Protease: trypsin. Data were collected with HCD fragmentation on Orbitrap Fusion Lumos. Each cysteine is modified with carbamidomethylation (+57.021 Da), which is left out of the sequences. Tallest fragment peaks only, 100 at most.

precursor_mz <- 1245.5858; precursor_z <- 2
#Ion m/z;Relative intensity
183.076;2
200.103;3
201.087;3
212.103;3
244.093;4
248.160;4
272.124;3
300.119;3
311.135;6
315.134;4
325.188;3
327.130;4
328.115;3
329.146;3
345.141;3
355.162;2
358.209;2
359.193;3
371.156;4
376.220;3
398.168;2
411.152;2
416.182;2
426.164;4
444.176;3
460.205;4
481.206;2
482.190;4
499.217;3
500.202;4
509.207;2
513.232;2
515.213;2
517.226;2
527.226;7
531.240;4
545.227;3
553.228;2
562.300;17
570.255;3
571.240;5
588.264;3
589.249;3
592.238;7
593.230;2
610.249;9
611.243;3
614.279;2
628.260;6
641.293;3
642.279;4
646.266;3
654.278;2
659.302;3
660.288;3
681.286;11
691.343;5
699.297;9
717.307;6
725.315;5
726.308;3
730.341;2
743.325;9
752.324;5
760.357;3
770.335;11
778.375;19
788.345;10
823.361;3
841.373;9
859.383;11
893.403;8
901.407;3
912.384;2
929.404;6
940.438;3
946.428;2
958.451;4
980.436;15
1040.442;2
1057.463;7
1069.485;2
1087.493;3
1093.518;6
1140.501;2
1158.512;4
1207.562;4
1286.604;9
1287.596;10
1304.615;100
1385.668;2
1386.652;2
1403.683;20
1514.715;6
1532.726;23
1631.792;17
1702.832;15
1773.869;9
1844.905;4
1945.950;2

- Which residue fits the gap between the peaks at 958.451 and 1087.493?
  With a residue mass of 129.043, glutamate (E) matches the gap of 129.042.

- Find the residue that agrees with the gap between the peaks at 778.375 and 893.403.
  The match is aspartate (D): gap 115.028, residue mass 115.027.

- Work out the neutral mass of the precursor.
  2489.157 Da, i.e. (m/z − 1.00728) × 2.

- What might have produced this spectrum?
  1. EAQDTTAAAVEVPNLSDSEWQTK - 0.99

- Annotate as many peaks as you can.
  y2	248.160
y3	376.220
y4	562.300
y5	691.343
y6	778.375
y7	893.403
y8	980.436
y9	1093.518
y10	1207.562
y11	1304.615
y12	1403.683
y13	1532.726
y14	1631.792
y15	1702.832
y16	1773.869
y17	1844.905
y18	1945.950
b2	201.087
b3	329.146
b4	444.176
b5	545.227
b6	646.266
b7	717.307
b8	788.345
b9	859.383
b10	958.451
b11	1087.493
y3-H2O	358.209
y3-NH3	359.193
y6-H2O	760.357
y11-H2O	1286.604
y11-NH3	1287.596
y12-H2O	1385.668
y12-NH3	1386.652
y13-H2O	1514.715
b2-H2O	183.076
b3-H2O	311.135
b4-H2O	426.164
b6-H2O	628.260
b7-H2O	699.297
b8-H2O	770.335
b9-H2O	841.373
b10-H2O	940.438
b11-H2O	1069.485
a5	517.226
int. AQ	200.103
int. PN	212.103
int. QD	244.093
int. AQD	315.134
int. PNL	325.188
int. QDT-H2O	327.130
int. QDT	345.141
int. PNLSDS	614.279